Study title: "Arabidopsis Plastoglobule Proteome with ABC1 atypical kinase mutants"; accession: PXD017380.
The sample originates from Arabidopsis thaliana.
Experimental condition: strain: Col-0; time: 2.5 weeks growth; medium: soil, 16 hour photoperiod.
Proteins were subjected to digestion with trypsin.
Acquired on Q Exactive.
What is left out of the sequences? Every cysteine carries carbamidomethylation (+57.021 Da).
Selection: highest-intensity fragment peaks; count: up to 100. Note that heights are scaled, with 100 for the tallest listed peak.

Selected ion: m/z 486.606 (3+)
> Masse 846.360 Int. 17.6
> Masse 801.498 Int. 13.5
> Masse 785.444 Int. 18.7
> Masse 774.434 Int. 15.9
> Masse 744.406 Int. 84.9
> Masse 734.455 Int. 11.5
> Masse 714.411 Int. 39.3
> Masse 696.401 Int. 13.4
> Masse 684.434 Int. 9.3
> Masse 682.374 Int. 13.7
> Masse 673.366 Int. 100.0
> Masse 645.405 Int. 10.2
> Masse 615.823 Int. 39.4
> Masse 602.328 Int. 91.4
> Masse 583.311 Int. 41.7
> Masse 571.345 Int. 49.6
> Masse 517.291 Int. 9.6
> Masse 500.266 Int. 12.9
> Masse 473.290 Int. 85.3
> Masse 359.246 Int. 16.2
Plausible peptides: {"KEIETLAAENLAR": 0.99}
Calculated monoisotopic mass: 1456.7886 Da
Explained intensity: 73%
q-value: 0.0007
Interpreted peaks: 673.366 y6; 602.328 y5; 473.290 y4; 744.406 y7; 583.311 b5-H2O; 714.411 b6; 785.444 b7; 359.246 y3; 696.401 b6-H2O; 500.266 b4